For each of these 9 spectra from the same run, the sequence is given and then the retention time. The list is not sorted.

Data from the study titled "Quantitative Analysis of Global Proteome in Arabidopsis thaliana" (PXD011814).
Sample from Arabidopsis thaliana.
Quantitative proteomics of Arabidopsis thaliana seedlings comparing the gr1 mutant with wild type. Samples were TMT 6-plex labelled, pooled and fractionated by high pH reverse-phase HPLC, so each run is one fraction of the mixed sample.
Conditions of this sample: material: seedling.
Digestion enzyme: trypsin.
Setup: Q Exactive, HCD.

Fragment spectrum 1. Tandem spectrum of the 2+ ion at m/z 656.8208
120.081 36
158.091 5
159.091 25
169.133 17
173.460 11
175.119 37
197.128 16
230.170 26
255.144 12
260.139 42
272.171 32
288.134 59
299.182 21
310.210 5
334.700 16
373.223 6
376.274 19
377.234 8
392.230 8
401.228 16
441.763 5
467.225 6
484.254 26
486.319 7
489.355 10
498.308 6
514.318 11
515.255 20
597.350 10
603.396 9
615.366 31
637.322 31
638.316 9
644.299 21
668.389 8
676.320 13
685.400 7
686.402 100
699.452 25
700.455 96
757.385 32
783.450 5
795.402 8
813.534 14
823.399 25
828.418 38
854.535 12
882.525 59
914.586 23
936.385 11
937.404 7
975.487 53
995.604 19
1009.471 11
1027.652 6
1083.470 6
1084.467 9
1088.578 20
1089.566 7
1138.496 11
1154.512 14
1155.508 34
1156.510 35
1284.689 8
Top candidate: [TMT6plex]-FMEWWER
Confidence: 0.98
Peak assignments:
120.081 36 imm. F
158.091 5 y(1)-NH3
159.091 25 imm. W
169.133 17 unassigned
173.460 11 unassigned
175.119 37 y(1)
197.128 16 unassigned
230.170 26 intact tag
255.144 12 unassigned
260.139 42 unassigned
272.171 32 unassigned
288.134 59 unassigned
299.182 21 unassigned
310.210 5 unassigned
334.700 16 unassigned
373.223 6 unassigned
376.274 19 unassigned
377.234 8 b(1)
392.230 8 unassigned
401.228 16 unassigned
441.763 5 unassigned
467.225 6 unassigned
484.254 26 unassigned
486.319 7 unassigned
489.355 10 unassigned
498.308 6 unassigned
514.318 11 unassigned
515.255 20 unassigned
597.350 10 unassigned
603.396 9 unassigned
615.366 31 unassigned
637.322 31 b(3)
638.316 9 unassigned
644.299 21 unassigned
668.389 8 unassigned
676.320 13 y(4)
685.400 7 unassigned
686.402 100 unassigned
699.452 25 unassigned
700.455 96 unassigned
757.385 32 unassigned
783.450 5 unassigned
795.402 8 a(4)
813.534 14 unassigned
823.399 25 b(4)
828.418 38 unassigned
854.535 12 unassigned
882.525 59 unassigned
914.586 23 unassigned
936.385 11 unassigned
937.404 7 unassigned
975.487 53 unassigned
995.604 19 unassigned
1009.471 11 b(5)
1027.652 6 unassigned
1083.470 6 unassigned
1084.467 9 unassigned
1088.578 20 unassigned
1089.566 7 unassigned
1138.496 11 unassigned
1154.512 14 unassigned
1155.508 34 unassigned
1156.510 35 unassigned
1284.689 8 unassigned
Probably co-isolated: [TMT6plex]-GNITAPVIFALENEPR (3+), giving 272.17 is y(2) | 514.32 is b(3) | 515.26 is y(4) | 615.37 is b(4) | 644.30 is y(5) | 686.40 is b(5) | 757.39 is y(6) | 783.45 is b(6) | 828.42 is y(7) | 882.53 is b(7) | 975.49 is y(8) | 995.60 is b(8) | 1088.58 is y(9) | 1284.69 is y(11)
RT (min): 33.7

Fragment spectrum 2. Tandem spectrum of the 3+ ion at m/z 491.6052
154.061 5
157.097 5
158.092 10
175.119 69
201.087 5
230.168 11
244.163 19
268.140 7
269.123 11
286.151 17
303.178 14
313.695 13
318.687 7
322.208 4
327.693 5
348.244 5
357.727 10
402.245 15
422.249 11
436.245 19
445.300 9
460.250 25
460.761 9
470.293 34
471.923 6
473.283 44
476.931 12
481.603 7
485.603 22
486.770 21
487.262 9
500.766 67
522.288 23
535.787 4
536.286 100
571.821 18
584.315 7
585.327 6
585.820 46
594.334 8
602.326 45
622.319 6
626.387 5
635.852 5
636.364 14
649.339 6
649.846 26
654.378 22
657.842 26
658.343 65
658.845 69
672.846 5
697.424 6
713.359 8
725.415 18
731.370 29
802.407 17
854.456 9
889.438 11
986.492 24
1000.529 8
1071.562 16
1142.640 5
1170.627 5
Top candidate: [TMT6plex]-TRPSAEEAVQR
Confidence: 0.99
Peak assignments:
154.061 5 unassigned
157.097 5 unassigned
158.092 10 y(1)-NH3
175.119 69 y(1)
201.087 5 AE internal
230.168 11 intact tag
244.163 19 b(2)++
268.140 7 unassigned
269.123 11 unassigned
286.151 17 y(2)-NH3
303.178 14 y(2)
313.695 13 unassigned
318.687 7 unassigned
322.208 4 unassigned
327.693 5 b(4)-NH3++
348.244 5 unassigned
357.727 10 unassigned
402.245 15 y(3)
422.249 11 unassigned
436.245 19 b(6)++
445.300 9 unassigned
460.250 25 unassigned
460.761 9 unassigned
470.293 34 b(2)-NH3
471.923 6 unassigned
473.283 44 y(4)
476.931 12 unassigned
481.603 7 unassigned
485.603 22 p-H2O+++
486.770 21 unassigned
487.262 9 unassigned
500.766 67 b(7)++
522.288 23 unassigned
535.787 4 unassigned
536.286 100 b(8)++
571.821 18 unassigned
584.315 7 y(5)-H2O
585.327 6 unassigned
585.820 46 b(9)++
594.334 8 unassigned
602.326 45 y(5)
622.319 6 unassigned
626.387 5 unassigned
635.852 5 unassigned
636.364 14 unassigned
649.339 6 unassigned
649.846 26 b(10)++
654.378 22 b(4)-NH3
657.842 26 unassigned
658.343 65 unassigned
658.845 69 unassigned
672.846 5 unassigned
697.424 6 unassigned
713.359 8 y(6)-H2O
725.415 18 b(5)-NH3
731.370 29 y(6)
802.407 17 y(7)
854.456 9 b(6)-NH3
889.438 11 y(8)
986.492 24 y(9)
1000.529 8 b(7)
1071.562 16 b(8)
1142.640 5 a(9)
1170.627 5 b(9)
RT (min): 10.7

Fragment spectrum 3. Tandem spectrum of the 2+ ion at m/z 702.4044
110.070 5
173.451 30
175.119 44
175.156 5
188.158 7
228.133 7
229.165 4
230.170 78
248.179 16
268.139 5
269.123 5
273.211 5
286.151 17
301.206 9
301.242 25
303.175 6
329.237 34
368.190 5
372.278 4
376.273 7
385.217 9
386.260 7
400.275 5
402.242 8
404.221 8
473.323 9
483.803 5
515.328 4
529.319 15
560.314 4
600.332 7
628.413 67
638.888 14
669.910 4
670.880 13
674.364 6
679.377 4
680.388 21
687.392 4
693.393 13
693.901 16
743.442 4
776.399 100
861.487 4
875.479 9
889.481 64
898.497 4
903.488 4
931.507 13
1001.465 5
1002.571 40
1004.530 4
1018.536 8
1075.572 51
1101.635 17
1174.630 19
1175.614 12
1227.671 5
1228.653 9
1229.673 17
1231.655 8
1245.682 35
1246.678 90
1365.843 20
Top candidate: [TMT6plex]-VGSSTDLIVQR
Confidence: 0.99
Peak assignments:
110.070 5 unassigned
173.451 30 unassigned
175.119 44 y(1)
175.156 5 unassigned
188.158 7 unassigned
228.133 7 VQ internal
229.165 4 unassigned
230.170 78 intact tag
248.179 16 unassigned
268.139 5 unassigned
269.123 5 unassigned
273.211 5 unassigned
286.151 17 y(2)-NH3
301.206 9 unassigned
301.242 25 a(1)
303.175 6 y(2)
329.237 34 b(1)
368.190 5 unassigned
372.278 4 unassigned
376.273 7 unassigned
385.217 9 y(3)-NH3
386.260 7 b(2)
400.275 5 unassigned
402.242 8 y(3)
404.221 8 unassigned
473.323 9 unassigned
483.803 5 unassigned
515.328 4 y(4)
529.319 15 unassigned
560.314 4 unassigned
600.332 7 unassigned
628.413 67 y(5)
638.888 14 unassigned
669.910 4 unassigned
670.880 13 unassigned
674.364 6 unassigned
679.377 4 unassigned
680.388 21 unassigned
687.392 4 unassigned
693.393 13 p-H2O++
693.901 16 p-NH3++
743.442 4 y(6)
776.399 100 b(6)
861.487 4 a(7)
875.479 9 unassigned
889.481 64 b(7)
898.497 4 unassigned
903.488 4 unassigned
931.507 13 y(8)
1001.465 5 unassigned
1002.571 40 b(8)
1004.530 4 unassigned
1018.536 8 y(9)
1075.572 51 y(10)
1101.635 17 b(9)
1174.630 19 unassigned
1175.614 12 unassigned
1227.671 5 unassigned
1228.653 9 unassigned
1229.673 17 b(10)
1231.655 8 unassigned
1245.682 35 unassigned
1246.678 90 unassigned
1365.843 20 unassigned
RT (min): 21.1

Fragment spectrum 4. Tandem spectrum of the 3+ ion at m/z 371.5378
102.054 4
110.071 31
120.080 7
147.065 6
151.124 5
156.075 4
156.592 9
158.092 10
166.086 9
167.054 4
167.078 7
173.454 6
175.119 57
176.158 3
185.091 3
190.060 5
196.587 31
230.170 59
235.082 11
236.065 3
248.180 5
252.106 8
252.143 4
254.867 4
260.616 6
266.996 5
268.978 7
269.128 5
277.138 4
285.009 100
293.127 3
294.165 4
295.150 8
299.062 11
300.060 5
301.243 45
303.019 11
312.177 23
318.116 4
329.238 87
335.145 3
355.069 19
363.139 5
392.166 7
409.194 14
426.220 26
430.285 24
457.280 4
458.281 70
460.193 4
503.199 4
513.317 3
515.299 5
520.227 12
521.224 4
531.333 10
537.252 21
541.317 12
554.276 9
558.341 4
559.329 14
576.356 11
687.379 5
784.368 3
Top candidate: [TMT6plex]-VETQNHR
Confidence: 0.99
Peak assignments:
102.054 4 imm. E
110.071 31 imm. H
120.080 7 unassigned
147.065 6 unassigned
151.124 5 unassigned
156.075 4 unassigned
156.592 9 y(2)++
158.092 10 y(1)-NH3
166.086 9 unassigned
167.054 4 unassigned
167.078 7 unassigned
173.454 6 unassigned
175.119 57 y(1)
176.158 3 unassigned
185.091 3 unassigned
190.060 5 unassigned
196.587 31 unassigned
230.170 59 intact tag
235.082 11 unassigned
236.065 3 unassigned
248.180 5 unassigned
252.106 8 unassigned
252.143 4 unassigned
254.867 4 unassigned
260.616 6 unassigned
266.996 5 unassigned
268.978 7 unassigned
269.128 5 y(4)-NH3++
277.138 4 unassigned
285.009 100 unassigned
293.127 3 unassigned
294.165 4 y(2)-H2O
295.150 8 y(2)-NH3
299.062 11 unassigned
300.060 5 unassigned
301.243 45 a(1)
303.019 11 unassigned
312.177 23 y(2)
318.116 4 unassigned
329.238 87 b(1)
335.145 3 unassigned
355.069 19 unassigned
363.139 5 unassigned
392.166 7 unassigned
409.194 14 y(3)-NH3
426.220 26 y(3)
430.285 24 a(2)
457.280 4 unassigned
458.281 70 b(2)
460.193 4 unassigned
503.199 4 unassigned
513.317 3 unassigned
515.299 5 unassigned
520.227 12 unassigned
521.224 4 unassigned
531.333 10 a(3)
537.252 21 y(4)-NH3
541.317 12 b(3)-H2O
554.276 9 y(4)
558.341 4 unassigned
559.329 14 b(3)
576.356 11 unassigned
687.379 5 unassigned
784.368 3 y(6)
RT (min): 7.7

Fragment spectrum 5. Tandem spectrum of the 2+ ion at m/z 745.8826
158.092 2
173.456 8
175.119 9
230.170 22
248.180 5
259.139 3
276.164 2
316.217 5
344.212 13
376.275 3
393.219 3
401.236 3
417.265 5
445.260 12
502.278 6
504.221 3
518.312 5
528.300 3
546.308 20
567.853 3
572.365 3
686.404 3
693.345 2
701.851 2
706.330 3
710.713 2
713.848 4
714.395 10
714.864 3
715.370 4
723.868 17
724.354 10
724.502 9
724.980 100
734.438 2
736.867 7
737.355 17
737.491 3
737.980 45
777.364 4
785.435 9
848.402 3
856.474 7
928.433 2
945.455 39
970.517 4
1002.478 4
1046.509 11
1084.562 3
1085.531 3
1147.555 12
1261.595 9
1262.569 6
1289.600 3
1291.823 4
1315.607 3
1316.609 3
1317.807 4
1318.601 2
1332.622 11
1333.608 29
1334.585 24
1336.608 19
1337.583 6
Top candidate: [TMT6plex]-NTTPAAANNMTR
Confidence: 0.99
Peak assignments:
158.092 2 y(1)-NH3
173.456 8 unassigned
175.119 9 y(1)
230.170 22 intact tag
248.180 5 unassigned
259.139 3 y(2)-NH3
276.164 2 y(2)
316.217 5 a(1)
344.212 13 b(1)
376.275 3 unassigned
393.219 3 unassigned
401.236 3 unassigned
417.265 5 a(2)
445.260 12 b(2)
502.278 6 unassigned
504.221 3 y(4)-NH3
518.312 5 a(3)
528.300 3 b(3)-H2O
546.308 20 b(3)
567.853 3 unassigned
572.365 3 unassigned
686.404 3 a(5)
693.345 2 unassigned
701.851 2 unassigned
706.330 3 y(6)
710.713 2 unassigned
713.848 4 unassigned
714.395 10 b(5)
714.864 3 unassigned
715.370 4 unassigned
723.868 17 unassigned
724.354 10 unassigned
724.502 9 unassigned
724.980 100 unassigned
734.438 2 unassigned
736.867 7 unassigned
737.355 17 unassigned
737.491 3 unassigned
737.980 45 unassigned
777.364 4 y(7)
785.435 9 b(6)
848.402 3 y(8)
856.474 7 b(7)
928.433 2 y(9)-NH3
945.455 39 y(9)
970.517 4 b(8)
1002.478 4 unassigned
1046.509 11 y(10)
1084.562 3 b(9)
1085.531 3 unassigned
1147.555 12 y(11)
1261.595 9 unassigned
1262.569 6 unassigned
1289.600 3 unassigned
1291.823 4 unassigned
1315.607 3 unassigned
1316.609 3 unassigned
1317.807 4 unassigned
1318.601 2 unassigned
1332.622 11 unassigned
1333.608 29 unassigned
1334.585 24 unassigned
1336.608 19 unassigned
1337.583 6 unassigned
RT (min): 13.3

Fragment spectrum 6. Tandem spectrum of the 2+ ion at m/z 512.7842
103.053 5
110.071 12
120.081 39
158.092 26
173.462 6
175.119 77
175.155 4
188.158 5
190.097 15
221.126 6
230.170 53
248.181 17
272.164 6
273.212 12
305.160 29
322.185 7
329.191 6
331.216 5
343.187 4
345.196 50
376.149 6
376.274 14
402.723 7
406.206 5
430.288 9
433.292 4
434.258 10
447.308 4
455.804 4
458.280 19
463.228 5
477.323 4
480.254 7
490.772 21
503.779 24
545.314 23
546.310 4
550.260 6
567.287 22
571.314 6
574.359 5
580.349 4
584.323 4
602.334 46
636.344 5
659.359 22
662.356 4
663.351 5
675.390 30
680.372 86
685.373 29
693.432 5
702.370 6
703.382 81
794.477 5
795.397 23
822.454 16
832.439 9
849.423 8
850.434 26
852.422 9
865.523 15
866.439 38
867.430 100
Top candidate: [TMT6plex]-DISGTFR
Confidence: 0.99
Peak assignments:
103.053 5 unassigned
110.071 12 unassigned
120.081 39 imm. F
158.092 26 y(1)-NH3
173.462 6 unassigned
175.119 77 y(1)
175.155 4 unassigned
188.158 5 unassigned
190.097 15 unassigned
221.126 6 unassigned
230.170 53 intact tag
248.181 17 unassigned
272.164 6 unassigned
273.212 12 unassigned
305.160 29 y(2)-NH3
322.185 7 y(2)
329.191 6 unassigned
331.216 5 unassigned
343.187 4 unassigned
345.196 50 b(1)
376.149 6 unassigned
376.274 14 unassigned
402.723 7 unassigned
406.206 5 y(3)-NH3
430.288 9 a(2)
433.292 4 unassigned
434.258 10 unassigned
447.308 4 unassigned
455.804 4 unassigned
458.280 19 b(2)
463.228 5 y(4)-NH3
477.323 4 unassigned
480.254 7 y(4)
490.772 21 unassigned
503.779 24 p-H2O++
545.314 23 b(3)
546.310 4 unassigned
550.260 6 y(5)-NH3
567.287 22 y(5)
571.314 6 unassigned
574.359 5 unassigned
580.349 4 unassigned
584.323 4 b(4)-H2O
602.334 46 b(4)
636.344 5 unassigned
659.359 22 unassigned
662.356 4 y(6)-H2O
663.351 5 y(6)-NH3
675.390 30 a(5)
680.372 86 y(6)
685.373 29 b(5)-H2O
693.432 5 unassigned
702.370 6 unassigned
703.382 81 b(5)
794.477 5 unassigned
795.397 23 unassigned
822.454 16 unassigned
832.439 9 b(6)-H2O
849.423 8 unassigned
850.434 26 unassigned
852.422 9 unassigned
865.523 15 unassigned
866.439 38 unassigned
867.430 100 unassigned
RT (min): 19.3

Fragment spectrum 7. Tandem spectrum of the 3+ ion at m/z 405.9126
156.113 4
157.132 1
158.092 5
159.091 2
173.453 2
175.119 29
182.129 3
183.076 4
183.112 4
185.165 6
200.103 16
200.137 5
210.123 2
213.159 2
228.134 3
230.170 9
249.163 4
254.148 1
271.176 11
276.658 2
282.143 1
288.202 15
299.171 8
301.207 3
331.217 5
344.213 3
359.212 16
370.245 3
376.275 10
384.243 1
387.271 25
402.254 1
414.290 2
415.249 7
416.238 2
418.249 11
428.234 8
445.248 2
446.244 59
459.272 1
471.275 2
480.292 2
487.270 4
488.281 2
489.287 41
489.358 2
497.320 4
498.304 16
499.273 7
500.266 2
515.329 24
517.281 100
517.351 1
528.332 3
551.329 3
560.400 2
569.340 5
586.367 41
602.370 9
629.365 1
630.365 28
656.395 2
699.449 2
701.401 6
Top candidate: [TMT6plex]-ESAIAQVIR
Confidence: 0.99
Peak assignments:
156.113 4 unassigned
157.132 1 unassigned
158.092 5 y(1)-NH3
159.091 2 unassigned
173.453 2 unassigned
175.119 29 y(1)
182.129 3 unassigned
183.076 4 unassigned
183.112 4 unassigned
185.165 6 VI-CO internal
200.103 16 AQ internal
200.137 5 QV-CO internal
210.123 2 unassigned
213.159 2 VI internal
228.134 3 QV internal
230.170 9 intact tag
249.163 4 unassigned
254.148 1 unassigned
271.176 11 y(2)-NH3
276.658 2 unassigned
282.143 1 unassigned
288.202 15 y(2)
299.171 8 AQV internal
301.207 3 unassigned
331.217 5 a(1)
344.213 3 unassigned
359.212 16 b(1)
370.245 3 y(3)-NH3
376.275 10 unassigned
384.243 1 unassigned
387.271 25 y(3)
402.254 1 unassigned
414.290 2 unassigned
415.249 7 unassigned
416.238 2 unassigned
418.249 11 a(2)
428.234 8 b(2)-H2O
445.248 2 unassigned
446.244 59 b(2)
459.272 1 unassigned
471.275 2 unassigned
480.292 2 unassigned
487.270 4 unassigned
488.281 2 unassigned
489.287 41 a(3)
489.358 2 unassigned
497.320 4 y(4)-H2O
498.304 16 y(4)-NH3
499.273 7 b(3)-H2O
500.266 2 unassigned
515.329 24 y(4)
517.281 100 b(3)
517.351 1 unassigned
528.332 3 unassigned
551.329 3 unassigned
560.400 2 unassigned
569.340 5 y(5)-NH3
586.367 41 y(5)
602.370 9 a(4)
629.365 1 unassigned
630.365 28 b(4)
656.395 2 unassigned
699.449 2 y(6)
701.401 6 b(5)
RT (min): 22.8

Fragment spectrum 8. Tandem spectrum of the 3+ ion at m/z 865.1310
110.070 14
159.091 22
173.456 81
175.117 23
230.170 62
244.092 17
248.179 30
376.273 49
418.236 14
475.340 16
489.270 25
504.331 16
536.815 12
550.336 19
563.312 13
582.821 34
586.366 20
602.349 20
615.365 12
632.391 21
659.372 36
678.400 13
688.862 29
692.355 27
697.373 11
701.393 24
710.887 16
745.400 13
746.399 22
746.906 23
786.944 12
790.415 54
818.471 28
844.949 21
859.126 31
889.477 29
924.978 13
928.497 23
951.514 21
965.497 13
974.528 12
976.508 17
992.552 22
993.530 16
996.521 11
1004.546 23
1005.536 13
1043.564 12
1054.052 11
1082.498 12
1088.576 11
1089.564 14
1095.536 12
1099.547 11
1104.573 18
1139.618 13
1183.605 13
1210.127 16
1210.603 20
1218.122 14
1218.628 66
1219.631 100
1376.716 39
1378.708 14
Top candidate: [TMT6plex]-GMALGMVSQLPDK[TMT6plex]DETSISR
Confidence: 0.99
Peak assignments:
110.070 14 unassigned
159.091 22 unassigned
173.456 81 unassigned
175.117 23 y(1)
230.170 62 intact tag
244.092 17 unassigned
248.179 30 unassigned
376.273 49 unassigned
418.236 14 b(2)
475.340 16 unassigned
489.270 25 b(3)
504.331 16 unassigned
536.815 12 unassigned
550.336 19 unassigned
563.312 13 y(5)
582.821 34 y(8)++
586.366 20 unassigned
602.349 20 b(4)
615.365 12 unassigned
632.391 21 unassigned
659.372 36 b(5)
678.400 13 unassigned
688.862 29 y(10)++
692.355 27 y(6)
697.373 11 unassigned
701.393 24 unassigned
710.887 16 unassigned
745.400 13 y(11)++
746.399 22 unassigned
746.906 23 unassigned
786.944 12 unassigned
790.415 54 b(6)
818.471 28 unassigned
844.949 21 unassigned
859.126 31 p-H2O+++
889.477 29 b(7)
924.978 13 unassigned
928.497 23 unassigned
951.514 21 b(14)++
965.497 13 unassigned
974.528 12 unassigned
976.508 17 b(8)
992.552 22 unassigned
993.530 16 unassigned
996.521 11 y(16)++
1004.546 23 unassigned
1005.536 13 unassigned
1043.564 12 unassigned
1054.052 11 unassigned
1082.498 12 unassigned
1088.576 11 y(18)++
1089.564 14 unassigned
1095.536 12 unassigned
1099.547 11 unassigned
1104.573 18 b(9)
1139.618 13 unassigned
1183.605 13 unassigned
1210.127 16 b(19)++
1210.603 20 unassigned
1218.122 14 unassigned
1218.628 66 unassigned
1219.631 100 unassigned
1376.716 39 y(10)
1378.708 14 unassigned
RT (min): 27.6

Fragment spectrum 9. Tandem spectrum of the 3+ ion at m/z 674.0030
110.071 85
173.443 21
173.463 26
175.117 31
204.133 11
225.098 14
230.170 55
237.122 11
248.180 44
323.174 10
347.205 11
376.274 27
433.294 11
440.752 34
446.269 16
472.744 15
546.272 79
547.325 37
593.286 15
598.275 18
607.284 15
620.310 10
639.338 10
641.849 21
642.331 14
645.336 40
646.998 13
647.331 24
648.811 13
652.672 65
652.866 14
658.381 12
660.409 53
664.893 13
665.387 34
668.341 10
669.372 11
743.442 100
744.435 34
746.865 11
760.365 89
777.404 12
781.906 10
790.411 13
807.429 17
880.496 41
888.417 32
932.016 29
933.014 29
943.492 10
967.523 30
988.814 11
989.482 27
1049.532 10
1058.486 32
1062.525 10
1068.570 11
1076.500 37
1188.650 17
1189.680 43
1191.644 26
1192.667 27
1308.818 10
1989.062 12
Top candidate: [TMT6plex]-SNDVDQTSHM[Oxidation]LTVATR
Confidence: 0.99
Peak assignments:
110.071 85 imm. H
173.443 21 unassigned
173.463 26 unassigned
175.117 31 y(1)
204.133 11 unassigned
225.098 14 unassigned
230.170 55 intact tag
237.122 11 unassigned
248.180 44 unassigned
323.174 10 unassigned
347.205 11 y(3)
376.274 27 unassigned
433.294 11 unassigned
440.752 34 y(8)-CH4SO++
446.269 16 y(4)
472.744 15 y(8)++
546.272 79 b(3)
547.325 37 y(5)
593.286 15 unassigned
598.275 18 b(9)-H2O++
607.284 15 b(9)++
620.310 10 unassigned
639.338 10 unassigned
641.849 21 unassigned
642.331 14 unassigned
645.336 40 b(4)
646.998 13 unassigned
647.331 24 unassigned
648.811 13 unassigned
652.672 65 p-CH4SO+++
652.866 14 unassigned
658.381 12 unassigned
660.409 53 y(6)
664.893 13 unassigned
665.387 34 unassigned
668.341 10 p-NH3+++
669.372 11 unassigned
743.442 100 y(7)-CH4SO
744.435 34 unassigned
746.865 11 unassigned
760.365 89 b(5)
777.404 12 unassigned
781.906 10 unassigned
790.411 13 y(7)-NH3
807.429 17 y(7)
880.496 41 y(8)-CH4SO
888.417 32 b(6)
932.016 29 unassigned
933.014 29 unassigned
943.492 10 unassigned
967.523 30 y(9)-CH4SO
988.814 11 unassigned
989.482 27 b(7)
1049.532 10 unassigned
1058.486 32 b(8)-H2O
1062.525 10 unassigned
1068.570 11 y(10)-CH4SO
1076.500 37 b(8)
1188.650 17 unassigned
1189.680 43 unassigned
1191.644 26 unassigned
1192.667 27 unassigned
1308.818 10 unassigned
1989.062 12 unassigned
RT (min): 16.3